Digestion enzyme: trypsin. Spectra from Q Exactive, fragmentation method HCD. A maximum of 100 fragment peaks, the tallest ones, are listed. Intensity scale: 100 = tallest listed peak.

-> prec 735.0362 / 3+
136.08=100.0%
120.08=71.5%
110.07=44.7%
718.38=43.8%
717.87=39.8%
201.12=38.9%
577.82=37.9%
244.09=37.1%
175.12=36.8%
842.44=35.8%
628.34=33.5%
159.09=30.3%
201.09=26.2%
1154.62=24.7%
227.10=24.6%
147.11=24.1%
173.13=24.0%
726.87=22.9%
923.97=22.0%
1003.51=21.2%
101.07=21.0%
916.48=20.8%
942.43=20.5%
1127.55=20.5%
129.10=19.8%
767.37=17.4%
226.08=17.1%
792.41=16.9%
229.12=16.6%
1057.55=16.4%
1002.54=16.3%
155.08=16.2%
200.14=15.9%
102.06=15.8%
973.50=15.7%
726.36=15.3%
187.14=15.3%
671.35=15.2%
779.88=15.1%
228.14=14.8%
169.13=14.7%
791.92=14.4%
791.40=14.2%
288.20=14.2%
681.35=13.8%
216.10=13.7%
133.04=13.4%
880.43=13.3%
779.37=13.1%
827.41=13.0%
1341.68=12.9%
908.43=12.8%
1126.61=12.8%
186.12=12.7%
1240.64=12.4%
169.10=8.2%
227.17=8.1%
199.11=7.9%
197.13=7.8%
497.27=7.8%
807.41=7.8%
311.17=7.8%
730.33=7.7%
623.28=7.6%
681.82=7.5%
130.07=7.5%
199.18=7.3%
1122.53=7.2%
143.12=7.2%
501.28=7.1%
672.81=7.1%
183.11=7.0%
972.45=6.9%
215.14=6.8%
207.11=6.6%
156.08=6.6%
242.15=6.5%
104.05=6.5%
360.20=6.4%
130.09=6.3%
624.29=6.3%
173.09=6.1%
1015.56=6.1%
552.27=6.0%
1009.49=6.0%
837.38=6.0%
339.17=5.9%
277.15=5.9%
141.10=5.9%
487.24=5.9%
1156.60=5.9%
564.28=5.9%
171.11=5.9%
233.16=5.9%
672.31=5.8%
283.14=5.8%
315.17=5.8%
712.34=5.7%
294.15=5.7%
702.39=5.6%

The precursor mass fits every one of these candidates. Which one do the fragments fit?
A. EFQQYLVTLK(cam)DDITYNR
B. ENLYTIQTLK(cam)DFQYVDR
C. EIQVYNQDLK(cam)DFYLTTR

Answer: B

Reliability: strong, 90%
What each peak is:
mz,ion
101.07,immonium Q
102.06,a1
120.08,immonium F
136.08,immonium Y
175.12,y1
216.10,a2
226.08,b2-H2O
244.09,b2
339.17,b3-H2O
552.27,y4
564.28,y8^2+
671.35,y10^2+
726.36,y11-H2O^2+
726.87,y11-H2O^2+ M+1
791.92,y12^2+
827.41,y6
842.44,y13^2+
923.97,y14^2+
942.43,y7
1127.55,y8
1240.64,y9
1341.68,y10